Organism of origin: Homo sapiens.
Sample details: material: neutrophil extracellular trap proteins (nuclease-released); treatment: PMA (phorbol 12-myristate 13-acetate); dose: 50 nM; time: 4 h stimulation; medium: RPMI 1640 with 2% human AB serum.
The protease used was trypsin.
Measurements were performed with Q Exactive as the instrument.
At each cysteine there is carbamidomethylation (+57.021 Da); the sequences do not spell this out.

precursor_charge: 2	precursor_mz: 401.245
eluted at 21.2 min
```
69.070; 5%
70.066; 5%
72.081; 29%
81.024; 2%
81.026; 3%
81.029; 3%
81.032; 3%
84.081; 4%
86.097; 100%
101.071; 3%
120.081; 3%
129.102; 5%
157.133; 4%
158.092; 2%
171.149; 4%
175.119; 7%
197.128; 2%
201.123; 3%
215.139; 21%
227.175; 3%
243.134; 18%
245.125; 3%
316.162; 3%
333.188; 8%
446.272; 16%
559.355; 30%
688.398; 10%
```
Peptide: IEILASR, probability 99%
Calculated mass: 800.4756 Da; Intensity explained: 74%; Bonds covered: 5 of 6; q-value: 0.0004; Neutral mass: 800.475 Da; Order taken from the database: A5-S6
Fragment ions: y1 175.12, y3 333.19, y4 446.27, y5 559.36, y6 688.40, b2 243.13, y1-NH3 158.09, y2-NH3 245.13, y3-NH3 316.16, a2 215.14, internal IL 227.18, imm(L/I) 86.10